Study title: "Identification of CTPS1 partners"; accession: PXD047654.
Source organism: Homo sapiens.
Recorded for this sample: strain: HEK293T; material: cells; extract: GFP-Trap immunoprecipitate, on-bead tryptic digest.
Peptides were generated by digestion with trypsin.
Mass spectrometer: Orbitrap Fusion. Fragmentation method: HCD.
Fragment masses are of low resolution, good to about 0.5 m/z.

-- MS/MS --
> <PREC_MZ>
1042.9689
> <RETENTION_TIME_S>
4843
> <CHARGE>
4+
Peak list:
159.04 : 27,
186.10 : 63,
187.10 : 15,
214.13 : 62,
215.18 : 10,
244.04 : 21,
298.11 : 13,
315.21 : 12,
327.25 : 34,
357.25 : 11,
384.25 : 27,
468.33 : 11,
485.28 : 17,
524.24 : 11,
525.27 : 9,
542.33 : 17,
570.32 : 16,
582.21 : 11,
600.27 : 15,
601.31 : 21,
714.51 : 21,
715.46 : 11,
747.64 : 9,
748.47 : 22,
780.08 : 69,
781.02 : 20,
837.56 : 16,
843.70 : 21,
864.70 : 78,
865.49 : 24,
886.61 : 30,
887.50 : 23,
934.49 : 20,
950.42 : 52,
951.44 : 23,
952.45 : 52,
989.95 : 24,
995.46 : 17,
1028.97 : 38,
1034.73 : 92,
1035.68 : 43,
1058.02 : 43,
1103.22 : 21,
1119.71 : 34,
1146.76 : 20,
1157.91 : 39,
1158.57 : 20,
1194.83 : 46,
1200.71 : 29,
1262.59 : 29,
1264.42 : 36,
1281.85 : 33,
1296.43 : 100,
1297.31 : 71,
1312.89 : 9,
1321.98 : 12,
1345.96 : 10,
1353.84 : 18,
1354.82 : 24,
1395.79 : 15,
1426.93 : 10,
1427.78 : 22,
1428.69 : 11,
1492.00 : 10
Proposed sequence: NVLGWQDANSTEFDPTTSHPVVVDMPEHN(+0.98)PGQM(+15.99)GGTMR (65%); or NVLGWQDANSTEFDPTTSHPVVVDMPEHN(+0.98)PGQMGGTM(+15.99)R (35%)
Protein: CTP synthase 1 (CTPS1, P17812)
Location: 412-449
Matched peaks (top candidate): 159.04 imm. W; 186.10 a2; 214.13 b2; 327.25 b3; 384.25 b4; 542.33 a5; 570.32 b5; 864.70 y24+++; 950.42 y9; 951.44 y9 13C; 952.45 y26+++; 995.46 y27+++; 1028.97 y28+++; 1034.73 y19++; 1058.02 y29+++; 1119.71 y31+++; 1157.91 y32+++; 1200.71 y33+++; 1262.59 y34+++; 1281.85 y35+++; 1296.43 y24++; 1427.78 y26++; 1492.00 y27++